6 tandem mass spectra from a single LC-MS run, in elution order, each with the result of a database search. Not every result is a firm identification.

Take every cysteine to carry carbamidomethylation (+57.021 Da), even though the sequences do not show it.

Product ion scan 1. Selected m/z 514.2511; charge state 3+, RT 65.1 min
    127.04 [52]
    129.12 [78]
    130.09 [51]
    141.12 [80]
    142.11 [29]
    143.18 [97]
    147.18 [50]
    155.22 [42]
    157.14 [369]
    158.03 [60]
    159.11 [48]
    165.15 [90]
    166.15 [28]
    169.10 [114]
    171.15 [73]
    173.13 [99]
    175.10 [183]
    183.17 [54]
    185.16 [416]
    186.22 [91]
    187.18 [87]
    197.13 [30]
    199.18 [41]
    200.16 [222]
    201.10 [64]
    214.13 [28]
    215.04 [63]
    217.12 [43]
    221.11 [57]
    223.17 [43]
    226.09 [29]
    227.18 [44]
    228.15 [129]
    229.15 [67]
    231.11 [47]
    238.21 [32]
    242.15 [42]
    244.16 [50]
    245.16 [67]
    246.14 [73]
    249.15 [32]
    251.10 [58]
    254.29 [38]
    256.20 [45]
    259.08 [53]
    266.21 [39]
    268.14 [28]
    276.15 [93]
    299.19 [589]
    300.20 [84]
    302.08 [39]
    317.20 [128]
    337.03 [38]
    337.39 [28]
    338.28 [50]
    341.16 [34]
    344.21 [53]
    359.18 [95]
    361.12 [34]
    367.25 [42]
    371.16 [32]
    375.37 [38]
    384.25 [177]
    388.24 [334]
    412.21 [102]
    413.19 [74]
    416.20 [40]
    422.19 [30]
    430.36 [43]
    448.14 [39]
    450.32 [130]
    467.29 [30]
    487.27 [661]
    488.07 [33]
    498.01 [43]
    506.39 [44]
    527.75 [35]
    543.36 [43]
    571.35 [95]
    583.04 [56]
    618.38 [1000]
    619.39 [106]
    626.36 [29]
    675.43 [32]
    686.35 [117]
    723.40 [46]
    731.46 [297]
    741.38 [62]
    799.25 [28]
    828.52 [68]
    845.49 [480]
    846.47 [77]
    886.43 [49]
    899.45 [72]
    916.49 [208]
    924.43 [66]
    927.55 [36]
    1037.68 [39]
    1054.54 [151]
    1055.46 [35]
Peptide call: no reliable match

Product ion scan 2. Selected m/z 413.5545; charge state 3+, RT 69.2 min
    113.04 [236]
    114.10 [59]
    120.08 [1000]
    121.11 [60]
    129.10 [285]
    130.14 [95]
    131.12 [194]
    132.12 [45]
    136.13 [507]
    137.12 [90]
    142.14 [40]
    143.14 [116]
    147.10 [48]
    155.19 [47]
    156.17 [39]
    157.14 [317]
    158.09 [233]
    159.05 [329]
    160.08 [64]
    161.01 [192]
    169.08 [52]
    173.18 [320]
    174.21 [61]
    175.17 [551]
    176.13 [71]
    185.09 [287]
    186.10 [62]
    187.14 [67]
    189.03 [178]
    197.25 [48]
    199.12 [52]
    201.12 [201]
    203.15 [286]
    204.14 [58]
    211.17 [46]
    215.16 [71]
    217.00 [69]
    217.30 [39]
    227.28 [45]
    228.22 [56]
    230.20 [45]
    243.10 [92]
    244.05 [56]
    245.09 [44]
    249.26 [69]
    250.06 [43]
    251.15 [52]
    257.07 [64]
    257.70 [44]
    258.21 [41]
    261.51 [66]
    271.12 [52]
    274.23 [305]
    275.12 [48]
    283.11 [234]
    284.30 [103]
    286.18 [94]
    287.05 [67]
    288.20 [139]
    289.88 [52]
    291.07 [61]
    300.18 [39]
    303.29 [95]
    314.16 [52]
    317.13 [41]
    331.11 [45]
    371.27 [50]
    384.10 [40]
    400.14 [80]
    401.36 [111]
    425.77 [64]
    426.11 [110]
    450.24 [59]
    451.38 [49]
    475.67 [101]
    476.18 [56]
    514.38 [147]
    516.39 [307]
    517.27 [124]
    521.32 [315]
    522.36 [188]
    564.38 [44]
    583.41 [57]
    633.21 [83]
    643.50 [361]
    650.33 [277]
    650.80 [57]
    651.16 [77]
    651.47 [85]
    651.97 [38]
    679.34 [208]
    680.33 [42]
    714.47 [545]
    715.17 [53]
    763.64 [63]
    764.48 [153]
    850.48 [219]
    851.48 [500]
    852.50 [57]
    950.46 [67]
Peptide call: TGMVSLEAFKR (very strong, 99%)
Modifications: none
Calculated mass: 1237.6489 Da
Matched intensity: 28%
Cleavages seen: 9 of 10
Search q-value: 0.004
Ions assigned: F immonium = 120.08, y1 = 175.17, b2 = 159.05, y1-H2O = 157.14, y4 = 521.32, y5 = 650.33, y7 = 850.48, a2 = 131.12, y7²⁺ = 426.11, y8²⁺ = 475.67, y2 = 303.29, y2-NH3 or b6-H2O²⁺ = 286.18, y3 = 450.24, b5 = 476.18

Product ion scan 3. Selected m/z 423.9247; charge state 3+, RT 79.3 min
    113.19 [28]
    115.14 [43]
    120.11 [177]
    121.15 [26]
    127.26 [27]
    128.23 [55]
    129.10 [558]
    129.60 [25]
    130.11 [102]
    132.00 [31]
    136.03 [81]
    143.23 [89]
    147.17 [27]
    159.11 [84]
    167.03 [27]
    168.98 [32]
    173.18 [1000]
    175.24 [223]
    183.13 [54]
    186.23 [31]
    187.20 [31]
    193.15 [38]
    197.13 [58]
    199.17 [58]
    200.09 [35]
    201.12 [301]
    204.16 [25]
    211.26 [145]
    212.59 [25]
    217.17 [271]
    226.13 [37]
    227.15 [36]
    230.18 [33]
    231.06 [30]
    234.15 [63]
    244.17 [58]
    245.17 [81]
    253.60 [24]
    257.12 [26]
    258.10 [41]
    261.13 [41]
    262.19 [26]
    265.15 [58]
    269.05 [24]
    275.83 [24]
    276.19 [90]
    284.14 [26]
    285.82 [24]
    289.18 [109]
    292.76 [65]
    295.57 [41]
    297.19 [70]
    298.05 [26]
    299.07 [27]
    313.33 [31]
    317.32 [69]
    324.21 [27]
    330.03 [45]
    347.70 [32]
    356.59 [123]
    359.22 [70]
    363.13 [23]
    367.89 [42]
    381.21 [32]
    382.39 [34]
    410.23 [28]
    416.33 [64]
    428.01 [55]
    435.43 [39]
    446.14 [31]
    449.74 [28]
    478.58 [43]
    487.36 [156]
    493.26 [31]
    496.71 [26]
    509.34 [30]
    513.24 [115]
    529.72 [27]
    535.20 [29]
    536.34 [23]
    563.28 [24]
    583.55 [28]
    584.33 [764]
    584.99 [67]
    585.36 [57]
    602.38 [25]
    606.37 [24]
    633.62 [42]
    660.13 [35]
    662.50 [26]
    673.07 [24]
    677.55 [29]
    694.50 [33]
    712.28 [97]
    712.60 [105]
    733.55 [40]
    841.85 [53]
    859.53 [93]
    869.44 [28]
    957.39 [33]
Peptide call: unidentified

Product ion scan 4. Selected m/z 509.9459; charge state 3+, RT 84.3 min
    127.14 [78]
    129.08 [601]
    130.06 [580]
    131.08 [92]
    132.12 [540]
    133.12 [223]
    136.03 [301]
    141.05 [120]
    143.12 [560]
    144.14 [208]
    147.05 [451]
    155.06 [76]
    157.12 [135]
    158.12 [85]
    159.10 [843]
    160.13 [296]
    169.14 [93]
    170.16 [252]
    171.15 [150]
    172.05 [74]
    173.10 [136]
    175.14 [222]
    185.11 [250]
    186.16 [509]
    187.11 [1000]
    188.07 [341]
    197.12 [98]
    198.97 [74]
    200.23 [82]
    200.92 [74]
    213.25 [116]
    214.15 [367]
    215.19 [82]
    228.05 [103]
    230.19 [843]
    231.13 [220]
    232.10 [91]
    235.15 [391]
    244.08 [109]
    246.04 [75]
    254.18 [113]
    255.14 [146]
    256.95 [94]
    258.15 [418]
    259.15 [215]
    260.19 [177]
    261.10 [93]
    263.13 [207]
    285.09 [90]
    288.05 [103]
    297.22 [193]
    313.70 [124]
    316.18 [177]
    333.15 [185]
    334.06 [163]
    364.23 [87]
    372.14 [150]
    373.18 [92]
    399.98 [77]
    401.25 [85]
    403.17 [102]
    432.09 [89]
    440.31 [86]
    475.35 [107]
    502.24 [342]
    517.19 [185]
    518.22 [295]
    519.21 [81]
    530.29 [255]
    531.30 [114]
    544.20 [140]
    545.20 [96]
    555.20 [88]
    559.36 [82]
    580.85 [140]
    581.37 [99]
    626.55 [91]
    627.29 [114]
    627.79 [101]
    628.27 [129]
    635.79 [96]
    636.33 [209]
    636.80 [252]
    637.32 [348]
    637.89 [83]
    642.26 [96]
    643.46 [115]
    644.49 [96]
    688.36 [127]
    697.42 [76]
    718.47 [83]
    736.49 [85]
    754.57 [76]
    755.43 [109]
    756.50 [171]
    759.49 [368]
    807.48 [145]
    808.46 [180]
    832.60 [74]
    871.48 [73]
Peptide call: unidentified

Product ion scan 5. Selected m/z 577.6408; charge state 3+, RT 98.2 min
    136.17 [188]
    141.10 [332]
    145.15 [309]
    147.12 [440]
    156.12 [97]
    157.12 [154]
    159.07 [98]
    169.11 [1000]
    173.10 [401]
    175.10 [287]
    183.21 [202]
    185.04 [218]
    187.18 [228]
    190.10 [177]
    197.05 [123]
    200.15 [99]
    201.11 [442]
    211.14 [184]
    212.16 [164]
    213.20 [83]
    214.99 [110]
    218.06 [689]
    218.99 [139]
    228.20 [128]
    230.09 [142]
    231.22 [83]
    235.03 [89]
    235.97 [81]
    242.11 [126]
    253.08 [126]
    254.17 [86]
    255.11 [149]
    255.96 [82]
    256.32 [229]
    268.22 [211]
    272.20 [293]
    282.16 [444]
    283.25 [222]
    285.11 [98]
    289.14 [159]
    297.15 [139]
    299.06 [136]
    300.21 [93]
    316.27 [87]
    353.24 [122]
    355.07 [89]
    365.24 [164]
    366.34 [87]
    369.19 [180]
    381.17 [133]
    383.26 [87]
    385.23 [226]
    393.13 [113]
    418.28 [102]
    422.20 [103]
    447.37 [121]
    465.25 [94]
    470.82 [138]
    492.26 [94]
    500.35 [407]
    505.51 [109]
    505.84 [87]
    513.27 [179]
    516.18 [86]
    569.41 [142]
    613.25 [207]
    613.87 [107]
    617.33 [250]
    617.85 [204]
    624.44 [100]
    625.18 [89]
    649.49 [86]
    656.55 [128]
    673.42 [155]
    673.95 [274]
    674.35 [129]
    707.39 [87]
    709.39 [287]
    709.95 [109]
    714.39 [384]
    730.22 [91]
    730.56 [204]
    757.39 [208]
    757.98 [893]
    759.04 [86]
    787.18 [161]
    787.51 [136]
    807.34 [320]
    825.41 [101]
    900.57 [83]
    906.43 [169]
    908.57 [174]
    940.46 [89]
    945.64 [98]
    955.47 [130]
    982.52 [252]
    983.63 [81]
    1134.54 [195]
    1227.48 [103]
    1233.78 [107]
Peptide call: not identified

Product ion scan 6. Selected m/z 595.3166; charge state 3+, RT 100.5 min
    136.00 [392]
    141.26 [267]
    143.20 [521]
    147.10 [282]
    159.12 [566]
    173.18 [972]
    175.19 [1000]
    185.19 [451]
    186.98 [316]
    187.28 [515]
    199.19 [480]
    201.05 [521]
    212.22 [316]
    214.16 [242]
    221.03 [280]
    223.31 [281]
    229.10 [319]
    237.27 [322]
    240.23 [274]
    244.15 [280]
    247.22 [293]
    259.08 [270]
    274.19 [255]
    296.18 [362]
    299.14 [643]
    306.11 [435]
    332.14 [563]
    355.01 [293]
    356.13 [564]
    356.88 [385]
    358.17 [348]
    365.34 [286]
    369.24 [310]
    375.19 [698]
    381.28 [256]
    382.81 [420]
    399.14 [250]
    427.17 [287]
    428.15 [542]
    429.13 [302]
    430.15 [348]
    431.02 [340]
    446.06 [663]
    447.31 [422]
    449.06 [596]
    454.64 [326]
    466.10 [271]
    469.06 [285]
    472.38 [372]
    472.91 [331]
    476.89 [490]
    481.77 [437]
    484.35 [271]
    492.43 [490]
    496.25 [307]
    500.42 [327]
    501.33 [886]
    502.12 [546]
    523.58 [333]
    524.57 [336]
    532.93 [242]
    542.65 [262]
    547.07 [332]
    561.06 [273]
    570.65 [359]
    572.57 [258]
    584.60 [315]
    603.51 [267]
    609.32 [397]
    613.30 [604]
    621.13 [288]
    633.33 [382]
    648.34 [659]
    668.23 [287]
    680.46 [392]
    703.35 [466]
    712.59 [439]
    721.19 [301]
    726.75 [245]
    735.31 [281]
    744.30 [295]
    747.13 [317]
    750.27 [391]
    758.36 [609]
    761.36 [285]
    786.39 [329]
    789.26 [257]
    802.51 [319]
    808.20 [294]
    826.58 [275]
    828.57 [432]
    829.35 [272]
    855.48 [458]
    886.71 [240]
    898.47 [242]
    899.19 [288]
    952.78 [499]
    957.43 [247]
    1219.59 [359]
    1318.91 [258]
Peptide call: none found

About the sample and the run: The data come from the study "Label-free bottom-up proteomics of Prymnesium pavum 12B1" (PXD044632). Species of origin: Prymnesium parvum. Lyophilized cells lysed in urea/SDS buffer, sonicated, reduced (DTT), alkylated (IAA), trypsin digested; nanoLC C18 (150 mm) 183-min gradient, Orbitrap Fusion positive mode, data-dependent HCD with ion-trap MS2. Recorded for this sample: strain: 12B1; material: lyophilized cell pellet; extract: tryptic peptides (urea/SDS lysate). Digest: trypsin. The instrument was Orbitrap Fusion, and the fragmentation method was HCD. Fragment m/z values are accurate only to about 0.5.